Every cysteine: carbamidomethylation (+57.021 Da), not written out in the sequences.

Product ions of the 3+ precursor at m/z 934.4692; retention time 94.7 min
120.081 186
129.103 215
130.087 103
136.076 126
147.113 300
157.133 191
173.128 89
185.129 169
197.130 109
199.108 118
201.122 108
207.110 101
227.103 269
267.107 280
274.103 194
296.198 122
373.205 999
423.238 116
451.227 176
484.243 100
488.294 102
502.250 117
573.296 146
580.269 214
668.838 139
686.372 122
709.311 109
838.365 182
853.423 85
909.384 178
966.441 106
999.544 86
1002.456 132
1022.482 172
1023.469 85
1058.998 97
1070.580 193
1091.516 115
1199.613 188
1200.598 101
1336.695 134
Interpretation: ALEHEEEALSLGSVHEAEALLAEPEK [0.99]
Mods: none
Precursor error: +3.2 ppm
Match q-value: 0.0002
From protein: GPI-anchor transamidase component PIGS (Pigs, Q5XI31)
Taxon: Rattus norvegicus
Observed mass: 2800.386 Da
Ion assignments:
373.205	y3
147.113	y1
267.107	int EH
227.103	int EP
129.103	y1-H2O
580.269	b5
1070.580	y10
157.133	a2
1199.613	y11
838.365	b7
909.384	b8
451.227	b4
1022.482	b9
185.129	b2
573.296	y5
668.838	y12++
1336.695	y12
686.372	y6
199.108	int EP-CO
502.250	y4
423.238	a4
1091.516	b10-H2O
709.311	b6
201.122	int LS
966.441	b18++
130.087	y1-NH3
484.243	y4-H2O
173.128	int LS-CO
999.544	y9

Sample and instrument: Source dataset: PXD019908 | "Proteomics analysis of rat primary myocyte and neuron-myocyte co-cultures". The sample comes from Rattus norvegicus. The study asks how sympathetic neurons affect cardiomyocyte network dynamics and conduction, using neonatal rat cardiomyocyte monocultures and sympathetic stellate neuron–cardiomyocyte co-cultures. Label-free proteomics compared co-cultures with myocyte monocultures. Only the co-culture runs are in this set. Sample details: material: neonatal cardiomyocyte and sympathetic neuron co-culture cells; treatment: co-culture with sympathetic stellate neurons. Peptides were produced with trypsin as the protease. Spectra from Q Exactive.